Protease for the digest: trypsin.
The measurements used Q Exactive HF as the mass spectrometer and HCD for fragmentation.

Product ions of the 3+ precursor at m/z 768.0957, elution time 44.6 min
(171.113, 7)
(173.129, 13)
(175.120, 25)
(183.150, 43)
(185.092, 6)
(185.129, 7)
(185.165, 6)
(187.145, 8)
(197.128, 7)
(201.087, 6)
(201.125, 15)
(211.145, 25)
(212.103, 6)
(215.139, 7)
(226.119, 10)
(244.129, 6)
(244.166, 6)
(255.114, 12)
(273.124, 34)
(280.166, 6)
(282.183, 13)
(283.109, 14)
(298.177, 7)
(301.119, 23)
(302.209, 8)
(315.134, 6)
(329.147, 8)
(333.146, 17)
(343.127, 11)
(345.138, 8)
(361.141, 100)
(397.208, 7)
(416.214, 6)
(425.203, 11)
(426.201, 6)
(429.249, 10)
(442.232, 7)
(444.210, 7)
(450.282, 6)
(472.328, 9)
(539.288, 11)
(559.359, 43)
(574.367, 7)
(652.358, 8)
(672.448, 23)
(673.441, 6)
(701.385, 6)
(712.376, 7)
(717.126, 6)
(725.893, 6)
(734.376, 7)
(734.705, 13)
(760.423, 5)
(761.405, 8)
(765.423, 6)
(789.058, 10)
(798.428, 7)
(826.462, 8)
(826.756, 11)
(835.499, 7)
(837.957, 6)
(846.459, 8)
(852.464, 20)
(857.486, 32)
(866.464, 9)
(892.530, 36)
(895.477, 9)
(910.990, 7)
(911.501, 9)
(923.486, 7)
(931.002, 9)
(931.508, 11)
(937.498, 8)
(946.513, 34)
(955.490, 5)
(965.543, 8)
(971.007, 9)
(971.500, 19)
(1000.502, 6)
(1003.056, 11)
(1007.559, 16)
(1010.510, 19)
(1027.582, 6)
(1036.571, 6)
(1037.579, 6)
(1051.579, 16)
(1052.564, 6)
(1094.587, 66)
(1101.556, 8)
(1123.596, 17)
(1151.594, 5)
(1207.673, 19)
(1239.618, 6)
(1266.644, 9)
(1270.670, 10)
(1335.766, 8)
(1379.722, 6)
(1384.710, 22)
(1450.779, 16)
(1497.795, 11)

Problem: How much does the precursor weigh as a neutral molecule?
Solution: Mass (neutral) 2301.265 Da, computed as (m/z − 1.00728) × 3.

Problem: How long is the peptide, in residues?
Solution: 21 residues long.

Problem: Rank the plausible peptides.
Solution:
1) LSPIAEQLDKISDGYISALLR	confident, 99%

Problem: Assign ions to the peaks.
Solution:
173.13 a2
175.12 y1
201.13 b2
280.17 b3-H2O
282.18 int PIA
298.18 b3
329.15 int AEQ
442.23 int IAEQ
472.33 y4
539.29 y10-NH3^2
559.36 y5
672.45 y6
701.39 y19^3
725.89 y13^2
835.50 y7
837.96 y15-NH3^2
846.46 y15^2
892.53 y8
910.99 y16^2
937.50 y17-H2O^2
946.51 y17^2
1003.06 y18^2
1007.56 y9
1051.58 y19^2
1094.59 y10
1207.67 y11
1335.77 y12
1450.78 y13